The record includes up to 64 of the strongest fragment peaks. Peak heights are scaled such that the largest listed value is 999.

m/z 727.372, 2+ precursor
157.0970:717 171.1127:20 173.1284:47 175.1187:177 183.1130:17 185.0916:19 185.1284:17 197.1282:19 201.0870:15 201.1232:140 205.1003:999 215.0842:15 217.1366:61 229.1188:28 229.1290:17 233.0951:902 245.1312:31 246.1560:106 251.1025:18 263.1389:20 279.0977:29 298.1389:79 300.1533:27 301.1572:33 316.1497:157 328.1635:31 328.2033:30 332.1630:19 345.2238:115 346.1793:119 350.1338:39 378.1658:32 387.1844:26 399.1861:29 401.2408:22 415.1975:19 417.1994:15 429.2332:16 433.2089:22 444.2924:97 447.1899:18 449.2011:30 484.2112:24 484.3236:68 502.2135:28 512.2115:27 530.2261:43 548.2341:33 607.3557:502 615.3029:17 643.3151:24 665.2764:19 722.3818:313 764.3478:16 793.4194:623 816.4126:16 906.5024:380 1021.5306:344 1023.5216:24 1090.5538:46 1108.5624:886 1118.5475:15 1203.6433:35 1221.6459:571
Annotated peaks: {"175.12": "y1", "246.16": "y2", "345.22": "y3", "444.29": "y4", "607.36": "y5", "722.38": "y6", "793.42": "y7", "906.50": "y8", "1021.53": "y9", "1108.56": "y10", "1221.65": "y11", "233.10": "b2", "346.18": "b3", "433.21": "b4", "548.23": "b5", "229.13": "y2-NH3", "1090.55": "y10-H2O", "1203.64": "y11-H2O", "215.08": "b2-H2O", "415.20": "b4-H2O", "530.23": "b5-H2O", "643.32": "b6-H2O", "205.10": "a2", "171.11": "int VA", "173.13": "int LS-CO", "183.11": "int LS-H2O", "185.13": "int LA", "201.12": "int LS", "217.14": "int ML-CO", "229.12": "int DL", "245.13": "int ML", "251.10": "int DY-CO", "263.14": "int YV", "279.10": "int DY", "298.14": "int LSD-H2O", "300.15": "int DLA", "316.15": "int LSD", "332.16": "int MLS", "350.13": "int ADY", "378.17": "int DYV", "387.18": "int SDLA", "429.23": "int LSDL", "447.19": "int MLSD", "449.20": "int ADYV"}
Candidates:
  TMLSDLADYVVAR: 0.99
Modifications: none | Theoretical neutral mass: 1452.7283 Da | Share of listed intensity explained: 86% | Bond coverage: 11 of 12 | From protein: Octaprenyl diphosphate synthase (ddsA, Q5LX97) | Residues: 318-330 | Protein's organism: Ruegeria pomeroyi

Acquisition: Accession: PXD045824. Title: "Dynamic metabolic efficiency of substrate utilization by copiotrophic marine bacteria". The study covers Alteromonas macleodii and Ruegeria pomeroyi DSS-3. Experimental condition: strain: DSS-3; material: cells; medium: acetate. Protein digestion was performed with trypsin. For these measurements the instrument was Orbitrap Fusion.